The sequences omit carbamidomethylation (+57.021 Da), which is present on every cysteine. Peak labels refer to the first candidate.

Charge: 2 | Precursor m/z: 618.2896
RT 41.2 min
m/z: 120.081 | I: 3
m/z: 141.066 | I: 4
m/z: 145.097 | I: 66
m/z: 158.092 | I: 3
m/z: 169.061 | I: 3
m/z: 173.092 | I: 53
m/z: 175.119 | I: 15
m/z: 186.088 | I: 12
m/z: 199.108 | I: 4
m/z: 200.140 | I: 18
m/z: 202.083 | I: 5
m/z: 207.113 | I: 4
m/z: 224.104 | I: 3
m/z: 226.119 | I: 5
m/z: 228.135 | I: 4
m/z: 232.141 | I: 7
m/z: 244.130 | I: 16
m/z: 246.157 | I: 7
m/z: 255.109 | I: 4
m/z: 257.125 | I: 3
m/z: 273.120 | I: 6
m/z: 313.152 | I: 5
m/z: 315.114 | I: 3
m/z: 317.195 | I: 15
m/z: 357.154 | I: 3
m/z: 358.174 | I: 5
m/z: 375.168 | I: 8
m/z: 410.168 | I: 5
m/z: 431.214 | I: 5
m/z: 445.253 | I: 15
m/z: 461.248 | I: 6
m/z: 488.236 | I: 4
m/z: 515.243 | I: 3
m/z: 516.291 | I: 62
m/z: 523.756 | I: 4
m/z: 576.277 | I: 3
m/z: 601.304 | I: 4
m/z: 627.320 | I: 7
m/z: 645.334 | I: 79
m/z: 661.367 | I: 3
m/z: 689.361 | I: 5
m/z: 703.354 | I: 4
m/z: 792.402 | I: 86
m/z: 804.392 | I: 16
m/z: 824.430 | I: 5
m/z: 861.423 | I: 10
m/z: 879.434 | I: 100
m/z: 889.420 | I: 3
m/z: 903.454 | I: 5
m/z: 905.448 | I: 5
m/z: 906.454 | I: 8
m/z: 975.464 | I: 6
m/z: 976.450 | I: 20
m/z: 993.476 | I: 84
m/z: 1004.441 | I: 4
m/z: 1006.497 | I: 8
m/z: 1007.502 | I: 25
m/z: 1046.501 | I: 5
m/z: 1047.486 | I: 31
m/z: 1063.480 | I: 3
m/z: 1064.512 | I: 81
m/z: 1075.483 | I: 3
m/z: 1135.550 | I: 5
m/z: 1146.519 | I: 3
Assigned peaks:
- y1 +R, 175.119
- y4 +GTQ, 461.248
- y5 +D, 576.277
- y6 +L, 689.361
- y7 +D, 804.392
- y8 +V, 903.454
- y9 +C, 1063.480
- b2 +AT, 173.092
- y1-NH3, 158.092
- y10-H2O, 1146.519
- b3-H2O, 315.114
- a2, 145.097
Peptide: ATCVDLDGTQR
Probability correct: 99%
Mods: only the fixed ones; Calculated monoisotopic mass: 1234.5612 Da; Precursor mass error: +2.8 ppm; Species: Mycobacterium tuberculosis; Measured neutral mass: 1234.565 Da
Apparently also in the isolation window: TAANSFEAQAAR, charge 2, m/z 618.80; its peaks: b3 244.130, y2 246.157, y3 317.195, b4 358.174, y4 445.253, y5 516.291, y6 645.334, y7 792.402, y8 879.434, y9 993.476, y10 1064.512, y11 1135.550

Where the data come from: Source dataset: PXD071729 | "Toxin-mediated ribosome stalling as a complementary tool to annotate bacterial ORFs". Sample from Mycobacterium tuberculosis H37Rv. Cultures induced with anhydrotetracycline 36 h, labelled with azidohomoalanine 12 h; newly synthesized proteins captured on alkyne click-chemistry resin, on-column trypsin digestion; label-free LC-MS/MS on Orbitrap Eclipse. Digest: trypsin. Data were collected on Orbitrap Eclipse.